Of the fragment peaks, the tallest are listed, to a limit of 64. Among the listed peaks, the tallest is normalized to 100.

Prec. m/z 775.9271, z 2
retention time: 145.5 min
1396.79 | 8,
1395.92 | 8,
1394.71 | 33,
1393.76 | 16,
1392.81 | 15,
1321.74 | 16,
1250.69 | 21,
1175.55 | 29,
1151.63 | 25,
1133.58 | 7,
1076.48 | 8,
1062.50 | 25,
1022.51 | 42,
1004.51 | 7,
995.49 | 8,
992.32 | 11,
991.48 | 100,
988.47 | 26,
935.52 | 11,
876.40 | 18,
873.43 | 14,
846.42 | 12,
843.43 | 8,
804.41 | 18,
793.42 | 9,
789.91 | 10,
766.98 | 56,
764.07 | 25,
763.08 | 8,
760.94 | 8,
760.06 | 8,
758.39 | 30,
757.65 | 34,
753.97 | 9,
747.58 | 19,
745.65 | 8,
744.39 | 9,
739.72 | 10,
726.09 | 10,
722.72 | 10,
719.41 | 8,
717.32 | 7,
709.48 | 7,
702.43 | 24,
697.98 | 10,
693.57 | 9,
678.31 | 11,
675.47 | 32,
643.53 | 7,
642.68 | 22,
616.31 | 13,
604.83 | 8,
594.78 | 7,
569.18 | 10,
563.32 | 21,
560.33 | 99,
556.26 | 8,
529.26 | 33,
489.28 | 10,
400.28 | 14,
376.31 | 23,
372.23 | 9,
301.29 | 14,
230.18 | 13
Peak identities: b7 (991.48), y3 (560.33), precursor-H2O++ (766.98), y7 (1022.51), b3 (529.26), y4 (675.47), b9 (1175.55), b8 (1062.50), y8 (1151.63), y1 (376.31), y9 (1250.69), y5 (804.41), b6 (876.40), b2 (400.28), b1 (301.29), b4 (616.31), y6 (935.52), b7 isotope (992.32), y2 (489.28), a2 (372.23), a5 (719.41), y8-H2O (1133.58), y7-H2O (1004.51)
Possible peptides:
* (tmt)-AVESMEDALK(tmt) 99%
Modified residues: a TMT 6/10/11-plex tag on the N-terminus and a TMT 6/10/11-plex tag on K10
Formula: C61[13C]8H117N13[15N]2O22S
Calculated mass: 1549.8427 Da
Backbone bonds with an ion: 9 of 9
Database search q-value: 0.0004
Organism: Rattus norvegicus
Neutral mass: 1549.840 Da

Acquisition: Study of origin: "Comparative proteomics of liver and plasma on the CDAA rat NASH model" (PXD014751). Biological source: Rattus norvegicus. Experimental condition: strain: Han Wistar (RjHan:WI); time: 12 weeks on diet; diet: CDAA and CSAA animals mixed in one TMT plex. Digestion: trypsin. MS/MS on Orbitrap Fusion Lumos, fragmentation by CID. Fragment m/z values are accurate only to about 0.5.